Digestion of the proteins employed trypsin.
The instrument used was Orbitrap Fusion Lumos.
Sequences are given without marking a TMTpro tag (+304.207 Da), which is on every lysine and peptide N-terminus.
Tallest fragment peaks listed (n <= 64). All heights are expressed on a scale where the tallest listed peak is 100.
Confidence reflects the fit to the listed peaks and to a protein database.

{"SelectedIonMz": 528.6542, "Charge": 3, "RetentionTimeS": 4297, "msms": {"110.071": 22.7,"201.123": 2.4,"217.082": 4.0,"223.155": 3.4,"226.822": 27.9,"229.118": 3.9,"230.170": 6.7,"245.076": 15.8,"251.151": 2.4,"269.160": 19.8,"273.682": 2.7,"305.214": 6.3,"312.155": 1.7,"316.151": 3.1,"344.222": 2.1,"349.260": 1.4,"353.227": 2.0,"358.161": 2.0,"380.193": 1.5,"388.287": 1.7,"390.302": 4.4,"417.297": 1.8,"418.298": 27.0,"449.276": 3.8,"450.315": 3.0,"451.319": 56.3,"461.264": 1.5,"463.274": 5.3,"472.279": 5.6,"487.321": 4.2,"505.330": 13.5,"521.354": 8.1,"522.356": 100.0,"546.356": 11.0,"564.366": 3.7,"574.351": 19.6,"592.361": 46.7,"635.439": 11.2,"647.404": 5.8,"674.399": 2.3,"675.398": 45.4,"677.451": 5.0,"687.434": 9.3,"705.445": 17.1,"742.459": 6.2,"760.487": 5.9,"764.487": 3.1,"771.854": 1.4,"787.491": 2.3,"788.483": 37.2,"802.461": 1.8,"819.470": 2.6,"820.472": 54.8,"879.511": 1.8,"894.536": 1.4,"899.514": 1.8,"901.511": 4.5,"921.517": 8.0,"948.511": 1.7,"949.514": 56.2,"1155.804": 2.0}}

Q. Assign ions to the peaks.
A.
y1 +K	451.32
y2 +A	522.36
y3 +I	635.44
y4 +E	764.49
y5 +D	879.51
b1 +L	418.30
b2 +S	505.33
b3 +S	592.36
b4 +I	705.45
b5 +D	820.47
b6 +E	949.51
b2-H2O	487.32
b3-H2O	574.35
b4-H2O	687.43
b5-H2O	802.46
a1	390.30
a3	564.37
a4	677.45
a6	921.52
int SI	201.12
int DE-CO	217.08
int ID	229.12
int DE	245.08
int SID	316.15
int IDE	358.16
cleaved tag	305.21

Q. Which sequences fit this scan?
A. LSSIDEIAK
Confidence: very high, 99%

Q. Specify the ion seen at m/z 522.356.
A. m/z 522.356 is identified as y2, representing the last 2 residues (AK), charge 1+.